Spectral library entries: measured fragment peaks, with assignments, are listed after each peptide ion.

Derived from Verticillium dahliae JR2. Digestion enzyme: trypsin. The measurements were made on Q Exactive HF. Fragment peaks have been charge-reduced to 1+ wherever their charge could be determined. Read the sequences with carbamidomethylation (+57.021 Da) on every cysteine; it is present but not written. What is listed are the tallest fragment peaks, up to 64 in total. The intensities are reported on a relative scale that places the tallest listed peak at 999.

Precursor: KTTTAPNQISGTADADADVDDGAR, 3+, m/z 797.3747
  (167.081; 42)
  (175.120; 159) y1
  (185.130; 41)
  (186.123; 278)
  (187.071; 171) internal-AD
  (212.103; 252) internal-PN
  (215.139; 37)
  (222.516; 132)
  (228.098; 143)
  (229.130; 77) y2-17
  (232.140; 144)
  (240.132; 35) internal-ISG-18
  (243.133; 41)
  (258.144; 52) internal-ISG
  (276.155; 56)
  (288.118; 43) internal-TAD
  (299.136; 51)
  (302.098; 82) internal-DAD
  (303.177; 999) y3
  (323.136; 63)
  (340.162; 419) internal-PNQ
  (341.179; 37)
  (376.907; 35)
  (391.191; 50)
  (414.159; 54)
  (414.236; 32) b4-18
  (418.204; 431) y4
  (421.725; 62) b8^2+
  (453.245; 177) internal-PNQI
  (459.258; 50)
  (467.254; 48)
  (485.272; 219) b5-18
  (503.283; 530) b5
  (523.265; 37)
  (524.281; 43)
  (533.235; 310) y5
  (540.272; 45)
  (632.299; 470) y6
  (714.377; 126) b7
  (747.330; 419) y7
  (818.362; 663) y8
  (835.338; 43)
  (842.435; 514) b8
  (933.390; 729) y9
  (955.514; 156) b9
  (1004.422; 321) y10
  (1023.413; 55)
  (1042.561; 65) b10
  (1119.451; 553) y11
  (1165.484; 42)
  (1190.486; 224) y12
  (1291.524; 38) y13
  (1348.554; 73) y14
  (1386.717; 37)
  (1417.577; 49) y15-18
  (1435.581; 185) y15
  (1566.598; 57)
Assignment confidence: 99%

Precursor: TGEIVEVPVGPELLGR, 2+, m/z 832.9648
  (120.081; 21)
  (129.102; 18)
  (131.082; 14) a2
  (136.076; 15)
  (159.076; 91) b2
  (159.092; 28)
  (175.119; 20) y1
  (185.165; 39) internal-IV-28
  (187.072; 32) internal-GE
  (197.129; 28) internal-VP
  (201.123; 44) internal-VE-28
  (213.159; 36) internal-IV
  (229.118; 43) internal-VE
  (232.140; 25) y2
  (243.134; 39) internal-EI
  (270.108; 18) b3-18
  (288.119; 331) b3
  (300.156; 53) internal-GEI
  (328.187; 20) internal-VEV
  (342.163; 42)
  (342.205; 28) internal-EIV
  (369.176; 16)
  (373.208; 60) a4
  (383.193; 29) b4-18
  (387.187; 42)
  (399.151; 17)
  (399.224; 18) internal-GEIV
  (401.203; 130) b4
  (417.160; 18)
  (455.249; 41)
  (458.308; 23) y4
  (472.276; 20) a5
  (482.256; 26) b5-18
  (498.218; 35)
  (500.271; 52) b5
  (512.234; 16)
  (516.230; 52)
  (530.245; 25)
  (601.321; 23) a6
  (611.303; 56) b6-18
  (615.296; 21)
  (629.315; 90) b6
  (684.403; 26) y6
  (710.378; 16) b7-18
  (728.386; 27) b7
  (741.430; 63) y7
  (840.494; 28) y8
  (920.522; 17) y9-17
  (937.546; 999) y9
  (1036.618; 168) y10
  (1147.648; 21) y11-18
  (1165.656; 204) y11
  (1264.725; 128) y12
Assignment confidence: 99%

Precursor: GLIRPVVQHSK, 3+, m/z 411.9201
  (86.097; 405) L/I immonium
  (101.072; 47) Q immonium
  (107.739; 13)
  (110.072; 281) H immonium
  (111.300; 12)
  (120.081; 25)
  (129.103; 187) y1-18
  (130.087; 56) y1-17
  (143.118; 999) a2
  (147.113; 70) y1
  (169.134; 20)
  (171.113; 95) b2
  (216.134; 59) y2-18
  (220.120; 14)
  (221.103; 15)
  (225.099; 100) internal-HS
  (234.145; 147) y2
  (234.186; 14)
  (243.108; 15)
  (248.112; 22)
  (249.098; 24)
  (253.166; 139)
  (266.122; 22)
  (270.192; 87) internal-IR
  (304.717; 15)
  (305.064; 14)
  (336.132; 16)
  (353.196; 21) y3-18
  (371.204; 95) y3
  (438.320; 19)
  (440.299; 46) b4
  (466.313; 26) internal-IRPV
  (481.256; 19) y4-18
  (482.239; 54) y4-17
  (499.262; 51) y4
  (507.296; 15)
  (514.811; 12)
  (523.317; 19) y9-18^2+
  (565.383; 27)
  (598.333; 21) y5
  (608.424; 67) a6
  (636.421; 118) b6
  (693.440; 128)
  (707.497; 15)
  (794.451; 73) y7
  (802.507; 19)
  (830.501; 21)
  (863.530; 13)
  (1063.636; 165) y9
Assignment confidence: 99%

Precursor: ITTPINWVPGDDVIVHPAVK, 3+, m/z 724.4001
  (159.092; 134) W immonium
  (169.097; 32) internal-PA
  (183.149; 137) internal-PI-28
  (185.092; 41)
  (187.144; 82) a2
  (197.128; 221) b2-18
  (211.144; 63) internal-PI
  (215.139; 55) b2
  (235.120; 31) internal-HP
  (237.135; 25) internal-VH
  (246.181; 42) y2
  (258.161; 25)
  (268.165; 43) internal-PAV
  (270.108; 79) internal-PGD
  (273.134; 62) internal-NW-28
  (294.181; 30)
  (298.176; 135) b3-18
  (301.129; 134) internal-NW
  (317.218; 33) y3
  (325.187; 243) internal-PIN
  (350.217; 32) internal-IVH
  (367.124; 26)
  (385.135; 239) internal-PGDD
  (400.197; 112) internal-NWV
  (405.224; 41) internal-VHPA
  (414.215; 35) internal-INW
  (414.271; 423) y4
  (426.235; 39) internal-TPIN
  (456.208; 41)
  (483.272; 105)
  (484.203; 93) internal-PGDDV
  (494.240; 44)
  (511.266; 189) internal-PINW
  (533.320; 101)
  (551.331; 190) y5
  (565.316; 29)
  (582.342; 50)
  (593.305; 83)
  (597.289; 67) internal-PGDDVI
  (610.336; 112) internal-PINWV
  (612.310; 51)
  (640.365; 32) b6
  (650.401; 232) y6
  (678.333; 32)
  (693.373; 48)
  (694.357; 53)
  (696.354; 77)
  (711.384; 57)
  (763.486; 233) y7
  (776.403; 26)
  (790.427; 43)
  (791.411; 29)
  (805.424; 58)
  (826.445; 37) b7
  (833.417; 252)
  (843.501; 30)
  (862.555; 54) y8
  (977.582; 34) y9
  (1100.572; 75)
  (1149.629; 49) y11
  (1150.613; 34)
  (1228.661; 27) y12-18
  (1246.678; 999) y12
  (1345.749; 80) y13
Assignment confidence: 99%